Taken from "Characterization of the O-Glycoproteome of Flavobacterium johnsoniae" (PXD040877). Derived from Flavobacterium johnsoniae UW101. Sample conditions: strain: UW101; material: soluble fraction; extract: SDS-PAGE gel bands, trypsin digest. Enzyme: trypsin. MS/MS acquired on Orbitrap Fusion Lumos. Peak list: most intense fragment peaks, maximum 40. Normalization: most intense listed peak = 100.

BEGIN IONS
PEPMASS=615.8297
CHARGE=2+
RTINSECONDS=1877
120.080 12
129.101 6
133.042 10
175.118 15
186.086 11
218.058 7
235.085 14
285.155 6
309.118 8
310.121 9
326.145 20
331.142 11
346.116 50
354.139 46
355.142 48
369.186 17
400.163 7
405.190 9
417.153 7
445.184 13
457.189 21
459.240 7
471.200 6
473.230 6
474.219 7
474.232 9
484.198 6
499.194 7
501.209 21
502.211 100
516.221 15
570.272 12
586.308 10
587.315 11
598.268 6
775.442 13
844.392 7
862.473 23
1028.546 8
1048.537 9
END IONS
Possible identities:
1. (+26)-RADSPFGSVIR	80%
Neutral mass: 1229.645 Da
Annotation: F immonium = 120.08, y1 = 175.12, b3 = 369.19, y7 = 775.44, b8 = 844.39, y8 = 862.47, y10 = 1048.54